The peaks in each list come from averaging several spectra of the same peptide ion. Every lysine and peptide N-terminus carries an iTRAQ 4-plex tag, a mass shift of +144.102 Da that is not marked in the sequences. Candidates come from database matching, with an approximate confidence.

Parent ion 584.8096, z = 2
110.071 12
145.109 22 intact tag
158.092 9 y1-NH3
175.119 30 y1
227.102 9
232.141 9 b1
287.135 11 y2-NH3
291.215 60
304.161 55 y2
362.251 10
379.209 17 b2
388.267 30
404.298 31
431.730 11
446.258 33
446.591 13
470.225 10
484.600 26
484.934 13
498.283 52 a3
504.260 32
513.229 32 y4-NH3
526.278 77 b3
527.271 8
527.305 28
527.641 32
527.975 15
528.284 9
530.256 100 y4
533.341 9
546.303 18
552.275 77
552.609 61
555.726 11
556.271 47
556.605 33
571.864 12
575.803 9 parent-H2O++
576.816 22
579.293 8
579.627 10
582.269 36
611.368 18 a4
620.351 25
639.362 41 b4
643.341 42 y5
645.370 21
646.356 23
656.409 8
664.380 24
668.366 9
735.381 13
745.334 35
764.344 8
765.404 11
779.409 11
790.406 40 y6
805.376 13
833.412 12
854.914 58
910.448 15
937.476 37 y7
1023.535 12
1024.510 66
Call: SFFIPEER
Reliability: near certain
PTMs: only the fixed ones; Calculated mass: 1167.6046 Da; Cleavages seen: 6 of 7

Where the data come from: Species sampled: Plasmodium falciparum. Peptide fragmentation: HCD.